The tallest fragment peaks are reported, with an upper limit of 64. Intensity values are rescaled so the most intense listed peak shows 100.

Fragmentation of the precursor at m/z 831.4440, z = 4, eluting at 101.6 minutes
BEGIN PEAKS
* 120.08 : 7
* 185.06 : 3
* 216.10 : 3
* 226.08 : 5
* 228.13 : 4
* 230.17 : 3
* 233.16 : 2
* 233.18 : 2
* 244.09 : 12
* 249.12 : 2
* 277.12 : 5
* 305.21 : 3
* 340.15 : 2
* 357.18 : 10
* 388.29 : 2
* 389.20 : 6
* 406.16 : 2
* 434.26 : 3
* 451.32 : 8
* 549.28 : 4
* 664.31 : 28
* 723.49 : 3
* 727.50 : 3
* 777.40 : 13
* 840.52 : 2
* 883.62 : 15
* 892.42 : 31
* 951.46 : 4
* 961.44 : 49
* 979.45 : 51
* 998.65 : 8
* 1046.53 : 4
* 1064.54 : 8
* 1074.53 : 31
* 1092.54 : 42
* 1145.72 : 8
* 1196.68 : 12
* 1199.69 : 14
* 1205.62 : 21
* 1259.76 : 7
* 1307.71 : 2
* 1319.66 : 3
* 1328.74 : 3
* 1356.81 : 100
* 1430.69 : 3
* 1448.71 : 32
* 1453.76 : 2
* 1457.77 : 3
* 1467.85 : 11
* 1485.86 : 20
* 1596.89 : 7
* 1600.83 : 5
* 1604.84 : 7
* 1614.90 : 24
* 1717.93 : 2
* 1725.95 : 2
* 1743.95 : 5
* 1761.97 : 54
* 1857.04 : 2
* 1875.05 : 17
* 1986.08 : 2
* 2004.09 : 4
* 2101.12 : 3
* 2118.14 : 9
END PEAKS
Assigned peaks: y1 = 451.32; y2 = 883.62; y3 = 998.65; y4 = 1145.72; y5 = 1259.76; y6 = 1356.81; y7 = 1485.86; y8 = 1614.90; y9 = 1761.97; y10 = 1875.05; y11 = 2004.09; y12 = 2118.14; b1 = 434.26; b2 = 549.28; b3 = 664.31; b4 = 777.40; b5 = 892.42; b6 = 979.45; b7 = 1092.54; b8 = 1205.62; b9 = 1319.66; b10 = 1448.71; y7-H2O = 1467.85; y8-H2O = 1596.89; y9-H2O = 1743.95; y10-H2O = 1857.04; y11-H2O = 1986.08; y12-NH3 = 2101.12; b6-H2O = 961.44; b7-H2O = 1074.53; b10-H2O = 1430.69; a6 = 951.46; a7 = 1064.54; NE-CO internal = 216.10; NE-H2O internal = 226.08; IN internal = 228.13; NE internal = 244.09; FE-CO internal = 249.12; FE internal = 277.12; INE internal = 357.18; FEE internal = 406.16; Imm-F = 120.08; cleaved tag = 305.21
Leading candidate: [+304.2071]-EDDLDSLINEIFEEPNFDK[+304.2071]K[+304.2071]
Reliability: 99%
Theoretical neutral mass: 3321.7438 Da
Precursor error: +0.9 ppm
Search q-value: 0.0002
Source protein: Cilia- and flagella-associated protein 418 (Cfap418, Q6AY71)
Position in protein: 62-81
Species: Rattus norvegicus
Order taken from the database: none

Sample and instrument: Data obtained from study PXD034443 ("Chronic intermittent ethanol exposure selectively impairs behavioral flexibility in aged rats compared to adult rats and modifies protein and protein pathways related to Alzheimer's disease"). Organism(s): Rattus norvegicus. The digest was prepared with trypsin. Tandem mass spectra were obtained on Q Exactive HF.